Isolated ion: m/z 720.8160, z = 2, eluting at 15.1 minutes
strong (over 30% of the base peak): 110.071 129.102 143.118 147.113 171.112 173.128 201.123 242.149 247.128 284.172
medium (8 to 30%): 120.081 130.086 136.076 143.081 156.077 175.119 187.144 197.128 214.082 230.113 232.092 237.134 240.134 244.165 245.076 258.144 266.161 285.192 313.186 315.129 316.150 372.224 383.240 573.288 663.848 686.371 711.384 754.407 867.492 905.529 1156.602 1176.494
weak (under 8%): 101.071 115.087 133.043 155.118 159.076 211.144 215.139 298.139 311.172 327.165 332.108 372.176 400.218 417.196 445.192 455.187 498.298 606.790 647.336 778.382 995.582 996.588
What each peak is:
* 247.128 = y2
* 171.112 = b2
* 242.149 = b3
* 313.186 = b4
* 400.218 = b5
* 316.150 = y3-H2O
* 1176.494 = b14-H2O
* 143.118 = a2
* 285.192 = a4
* 372.224 = a5
* 214.082 = internal SSG-H2O
* 230.113 = internal AAS
* 232.092 = internal SSG
* 240.134 = internal GSL-H2O
* 258.144 = internal GSL
* 133.043 = immonium C(cam)
First choice: GIAASSGSAC[Carbamidomethyl]TSGSLD (0.65)
Measured neutral mass: 1439.617 Da

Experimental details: The sample: organism: SEM1b microbial consortium (Ruminiclostridium thermocellum, Coprothermobacter proteolyticus, Methanothermobacter thermautotrophicus and others); material: cells from culture; medium: spruce cellulose medium; time: 13 h. Protein digestion was performed with trypsin. Mass spectrometer: Q Exactive. Fragmentation method: HCD.